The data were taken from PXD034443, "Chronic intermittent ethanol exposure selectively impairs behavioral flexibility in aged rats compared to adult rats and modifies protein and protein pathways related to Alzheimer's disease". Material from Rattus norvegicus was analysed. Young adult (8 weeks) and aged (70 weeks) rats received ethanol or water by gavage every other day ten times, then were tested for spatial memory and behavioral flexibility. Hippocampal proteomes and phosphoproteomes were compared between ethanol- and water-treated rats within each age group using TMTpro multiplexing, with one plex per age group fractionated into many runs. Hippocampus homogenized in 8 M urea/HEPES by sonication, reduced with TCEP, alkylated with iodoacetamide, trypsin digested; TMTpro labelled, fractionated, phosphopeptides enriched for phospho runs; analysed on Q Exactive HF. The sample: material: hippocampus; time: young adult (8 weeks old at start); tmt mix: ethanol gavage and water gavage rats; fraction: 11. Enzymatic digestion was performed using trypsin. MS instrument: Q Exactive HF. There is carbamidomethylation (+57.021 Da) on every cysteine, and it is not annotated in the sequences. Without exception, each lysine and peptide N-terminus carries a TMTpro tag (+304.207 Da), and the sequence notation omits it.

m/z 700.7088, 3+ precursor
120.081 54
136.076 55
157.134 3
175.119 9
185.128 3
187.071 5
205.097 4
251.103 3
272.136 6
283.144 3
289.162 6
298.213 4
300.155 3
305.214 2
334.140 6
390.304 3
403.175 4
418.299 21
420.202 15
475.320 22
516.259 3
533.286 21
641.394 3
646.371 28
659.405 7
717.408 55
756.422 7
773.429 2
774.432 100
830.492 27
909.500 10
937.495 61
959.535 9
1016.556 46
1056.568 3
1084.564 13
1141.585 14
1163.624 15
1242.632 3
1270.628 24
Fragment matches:
774.432,b5
937.495,b6
717.408,y6
136.076,immonium Y
120.081,immonium F
1016.556,y9
646.371,y5
830.492,y7
1270.628,b9
475.320,b2
533.286,y4
418.299,b1
420.202,y3
1163.624,y10
1141.585,b8
1084.564,b7
909.500,a6
175.119,y1
959.535,y8
659.405,b4
756.422,b5-H2O
272.136,y2-NH3
334.140,internal-FGE
289.162,y2
187.071,internal-GE
403.175,y3-NH3
205.097,internal-FG
298.213,internal-IAL
641.394,b4-H2O
1242.632,a9
185.128,internal-IA
516.259,y4-NH3
390.304,a1
1056.568,a7
300.155,internal-GEI
157.134,internal-IA-CO
305.214,cleaved tag
Top hit: LGPSDYFGEIALLMNR 99%
Modified residues: only the fixed ones | Molecular formula: C89[13C]7H151N21[15N]2O27S | Monoisotopic mass: 2099.1046 Da | Precursor mass error: -0.0 ppm | Neutral mass: 2099.105 Da